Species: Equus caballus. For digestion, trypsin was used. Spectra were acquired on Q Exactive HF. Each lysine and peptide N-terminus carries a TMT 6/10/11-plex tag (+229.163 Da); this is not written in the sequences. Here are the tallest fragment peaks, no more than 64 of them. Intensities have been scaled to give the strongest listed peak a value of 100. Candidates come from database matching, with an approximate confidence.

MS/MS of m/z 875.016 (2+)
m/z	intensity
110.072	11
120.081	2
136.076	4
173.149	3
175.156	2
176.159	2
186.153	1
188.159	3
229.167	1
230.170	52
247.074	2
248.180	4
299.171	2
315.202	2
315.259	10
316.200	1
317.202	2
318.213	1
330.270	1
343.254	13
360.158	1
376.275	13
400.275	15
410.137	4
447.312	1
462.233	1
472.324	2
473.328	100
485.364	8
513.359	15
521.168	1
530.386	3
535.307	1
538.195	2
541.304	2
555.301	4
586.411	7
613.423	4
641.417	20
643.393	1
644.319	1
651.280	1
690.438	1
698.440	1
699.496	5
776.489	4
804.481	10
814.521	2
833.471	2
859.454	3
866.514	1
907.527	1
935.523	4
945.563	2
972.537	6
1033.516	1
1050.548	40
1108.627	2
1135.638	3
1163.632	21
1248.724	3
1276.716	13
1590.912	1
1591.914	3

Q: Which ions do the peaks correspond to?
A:
- y1, 376.275
- y2, 473.328
- y3, 586.411
- y4, 699.496
- y5, 814.521
- y6, 945.563
- y7, 1108.627
- b1, 343.254
- b2, 400.275
- b3, 513.359
- b4, 641.417
- b5, 804.481
- b6, 935.523
- b7, 1050.548
- b8, 1163.632
- b9, 1276.716
- b7-NH3, 1033.516
- a1, 315.259
- a3, 485.364
- a4, 613.423
- a5, 776.489
- a6, 907.527
- a8, 1135.638
- a9, 1248.724
- prec-NH3^2, 866.514
- internal-MD, 247.074
- internal-GLQ, 299.171
- internal-MDL, 360.158
- internal-YMD, 410.137
- internal-GLQY, 462.233
- internal-QYMD, 538.195
- imm Y, 136.076
- whole tag, 230.170

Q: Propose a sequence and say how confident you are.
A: LGLQYMDLIPK
Estimated confidence: confident

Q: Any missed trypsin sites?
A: No missed sites.